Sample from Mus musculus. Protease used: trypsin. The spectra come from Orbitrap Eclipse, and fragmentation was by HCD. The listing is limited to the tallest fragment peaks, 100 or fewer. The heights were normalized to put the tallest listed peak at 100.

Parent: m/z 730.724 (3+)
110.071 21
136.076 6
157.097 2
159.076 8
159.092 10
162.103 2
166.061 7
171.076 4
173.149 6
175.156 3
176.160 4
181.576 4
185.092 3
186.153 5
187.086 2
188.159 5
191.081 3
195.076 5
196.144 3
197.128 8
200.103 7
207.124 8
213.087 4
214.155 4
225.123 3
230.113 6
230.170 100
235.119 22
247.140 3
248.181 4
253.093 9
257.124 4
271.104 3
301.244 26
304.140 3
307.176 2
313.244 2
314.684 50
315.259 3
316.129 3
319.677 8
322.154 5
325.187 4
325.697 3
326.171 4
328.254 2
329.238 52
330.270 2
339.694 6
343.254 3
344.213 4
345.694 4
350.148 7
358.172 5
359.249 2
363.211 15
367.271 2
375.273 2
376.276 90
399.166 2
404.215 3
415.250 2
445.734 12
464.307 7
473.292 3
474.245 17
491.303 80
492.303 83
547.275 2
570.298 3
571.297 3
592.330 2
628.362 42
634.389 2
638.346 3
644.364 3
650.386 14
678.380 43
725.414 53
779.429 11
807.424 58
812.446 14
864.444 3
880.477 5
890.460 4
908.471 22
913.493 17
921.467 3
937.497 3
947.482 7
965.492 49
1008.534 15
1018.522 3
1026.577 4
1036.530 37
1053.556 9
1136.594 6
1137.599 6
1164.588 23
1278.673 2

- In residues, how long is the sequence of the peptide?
  Its length is 15 residues.

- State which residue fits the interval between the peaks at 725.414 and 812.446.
  The residue matching the gap of 87.032 is serine (S), residue mass 87.032.

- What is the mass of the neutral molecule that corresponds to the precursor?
  2189.150 Da [(m/z − 1.00728) × 3].

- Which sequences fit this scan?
  [TMT6plex]-VYWETGAQITSPHDK[TMT6plex] (firm, 99%)

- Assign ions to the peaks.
  230.170 is cleaved tag, 376.276 is y1, 492.303 is b2, 491.303 is y2, 807.424 is b4, 725.414 is y4, 329.238 is b1, 314.684 is y3(2+), 965.492 is b6, 678.380 is b3, 628.362 is y3, 1036.530 is b7, 301.244 is a1, 1164.588 is b8, 908.471 is b5, 235.119 is int PH, 110.071 is H immonium, 913.493 is y6, 363.211 is y4(2+), 1008.534 is a7, 812.446 is y5, 650.386 is a3, 779.429 is a4, 159.092 is W immonium, 253.093 is int HD, 159.076 is int TG, 207.124 is int PH-CO, 947.482 is b6-H2O, 464.307 is a2, 350.148 is int YW, 200.103 is int AQ, 1137.599 is a8 13C, 230.113 is int TGA, 1136.594 is a8, 136.076 is Y immonium, 322.154 is int YW-CO, 358.172 is int TGAQ, 880.477 is a5, 1026.577 is y7, 890.460 is b5-H2O, 257.124 is int GAQ, 937.497 is a6, 1018.522 is b7-H2O, 185.092 is int SP, 473.292 is y2-H2O, 316.129 is int WE, 359.249 is y1-NH3, 157.097 is int SP-CO